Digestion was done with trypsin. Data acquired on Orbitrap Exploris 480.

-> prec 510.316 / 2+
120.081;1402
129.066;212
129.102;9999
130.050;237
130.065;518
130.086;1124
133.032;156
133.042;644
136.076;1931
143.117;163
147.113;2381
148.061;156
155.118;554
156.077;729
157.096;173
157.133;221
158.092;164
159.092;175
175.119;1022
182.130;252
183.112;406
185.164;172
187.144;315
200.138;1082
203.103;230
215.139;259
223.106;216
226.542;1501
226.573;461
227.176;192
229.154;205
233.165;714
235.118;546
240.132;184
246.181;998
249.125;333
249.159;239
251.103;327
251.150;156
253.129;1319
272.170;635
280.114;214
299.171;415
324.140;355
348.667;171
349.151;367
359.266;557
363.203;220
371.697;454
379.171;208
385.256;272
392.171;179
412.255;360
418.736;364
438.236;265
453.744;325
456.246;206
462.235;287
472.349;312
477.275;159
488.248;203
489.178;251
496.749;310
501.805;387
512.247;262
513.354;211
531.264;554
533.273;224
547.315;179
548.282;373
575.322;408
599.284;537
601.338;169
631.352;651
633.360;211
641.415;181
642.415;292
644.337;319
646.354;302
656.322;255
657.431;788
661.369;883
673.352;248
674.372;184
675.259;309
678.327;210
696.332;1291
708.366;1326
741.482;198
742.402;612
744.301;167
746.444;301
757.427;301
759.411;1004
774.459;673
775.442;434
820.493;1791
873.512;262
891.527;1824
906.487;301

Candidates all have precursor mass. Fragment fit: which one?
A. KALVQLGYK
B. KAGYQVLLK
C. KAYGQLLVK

Candidate C, KAYGQLLVK. b and y ions matched in the spectrum: 5 for A, 7 for B and 13 for C.

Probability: 0.99
Ion assignments: 147.113 y1 | 246.181 y2 | 359.266 y3 | 472.349 y4 | 657.431 y6 | 820.493 y7 | 891.527 y8 | 200.138 b2 | 363.203 b3 | 548.282 b5 | 661.369 b6 | 774.459 b7 | 873.512 b8 | 129.102 y1-18 | 130.086 y1-17 | 229.154 y2-17 | 182.130 b2-18 | 183.112 b2-17 | 644.337 b6-17 | 757.427 b7-17 | 501.805 p-17^2 | 299.171 int. GQL | 349.151 int. YGQ | 412.255 int. GQLL | 462.235 int. YGQL | 136.076 imm. Y